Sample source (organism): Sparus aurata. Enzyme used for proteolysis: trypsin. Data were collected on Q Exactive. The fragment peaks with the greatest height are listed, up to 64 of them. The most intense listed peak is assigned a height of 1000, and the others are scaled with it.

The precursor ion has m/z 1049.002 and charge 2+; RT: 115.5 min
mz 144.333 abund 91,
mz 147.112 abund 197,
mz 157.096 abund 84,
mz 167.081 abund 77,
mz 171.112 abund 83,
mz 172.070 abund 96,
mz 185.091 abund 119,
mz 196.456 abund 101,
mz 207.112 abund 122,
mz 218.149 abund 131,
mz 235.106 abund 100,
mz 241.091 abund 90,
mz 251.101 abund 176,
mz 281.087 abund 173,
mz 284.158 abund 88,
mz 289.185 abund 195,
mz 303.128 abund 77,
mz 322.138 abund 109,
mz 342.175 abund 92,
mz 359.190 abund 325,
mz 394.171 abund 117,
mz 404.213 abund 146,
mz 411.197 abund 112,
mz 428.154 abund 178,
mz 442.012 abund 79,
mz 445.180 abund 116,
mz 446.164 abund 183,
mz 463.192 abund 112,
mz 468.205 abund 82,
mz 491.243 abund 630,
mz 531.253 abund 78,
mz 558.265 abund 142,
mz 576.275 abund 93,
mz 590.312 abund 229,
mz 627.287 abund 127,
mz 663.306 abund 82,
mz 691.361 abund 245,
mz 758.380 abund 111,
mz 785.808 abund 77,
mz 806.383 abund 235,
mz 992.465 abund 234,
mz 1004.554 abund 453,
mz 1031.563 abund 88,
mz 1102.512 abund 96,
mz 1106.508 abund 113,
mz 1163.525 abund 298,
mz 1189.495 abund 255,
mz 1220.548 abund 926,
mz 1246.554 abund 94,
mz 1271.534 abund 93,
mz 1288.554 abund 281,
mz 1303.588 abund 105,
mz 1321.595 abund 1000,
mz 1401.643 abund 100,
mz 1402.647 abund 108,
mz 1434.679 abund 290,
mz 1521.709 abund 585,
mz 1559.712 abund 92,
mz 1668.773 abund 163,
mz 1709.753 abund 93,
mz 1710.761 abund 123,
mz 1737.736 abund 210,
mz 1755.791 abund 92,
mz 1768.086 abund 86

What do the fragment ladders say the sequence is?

In neutral form, the 2+ precursor at m/z 1049.002 has a mass of 2095.989 Da.

y series from the C-terminal end, starting value H2O + H+ (19.018):
y1 147.112: +128.094 = K
y2 218.149: +71.037 = A
y3 289.185: +71.036 = A
y4 404.213: +115.028 = D
y5 491.243: +87.030 = S
y6 590.312: +99.069 = V
y7 691.361: +101.049 = T
y8 806.383: +115.022 = D
y9 992.465: +186.082 = W
y10 1106.508: +114.043 = N
y11 1163.525: +57.017 = G
y12 1220.548: +57.023 = G
y13 1321.595: +101.047 = T
y14 1434.679: +113.084 = L/I
y15 1521.709: +87.030 = S
y16 1668.773: +147.064 = F
From the last y ion to the intact peptide (MH+): 428.22 = a gap, left open

We read the b series from the N-terminus, starting from a proton (1.007):
b2 171.112: +170.105 = a mass that would fit A + V, or G + L/I
b4 342.175: +171.063 = a mass that would fit G + N
b6 576.275: +234.100 = a mass that would fit A + Y, or F + S, or H + P
b7 663.306: +87.031 = S

Across the two ladders, b 342.175 to the complement of y 1668.773: 87.06 = S

Putting the steps together: [gap 170.105][gap 171.063]SFSLTGGNWDTVSDAAK. This is not a full sequence. I and L are not distinguished.

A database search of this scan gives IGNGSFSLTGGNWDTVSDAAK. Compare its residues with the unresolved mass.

The gap of 170.105 is IG, calculated 170.106.
The gap of 171.063 is NG, calculated 171.064.
Calculated mass 2095.981 Da; observed 2095.989 Da.

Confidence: 99%
Peak assignments: 1321.595: y13 | 1220.548: y12 | 491.243: y5 | 1521.709: y15 | 359.190: internal SLTG | 1163.525: y11 | 1434.679: y14 | 691.361: y7 | 806.383: y8 | 992.465: y9 | 590.312: y6 | 147.112: y1 | 289.185: y3 | 1668.773: y16 | 404.213: y4 | 558.265: b6-H2O | 218.149: y2 | 207.112: internal SF-CO | 1106.508: y10 | 411.197: b5-H2O | 758.380: b8-H2O | 322.138: internal SFS | 1303.588: y13-H2O | 235.106: internal SF | 172.070: internal GN | 576.275: b6 | 342.175: b4 | 171.112: b2 | 663.306: b7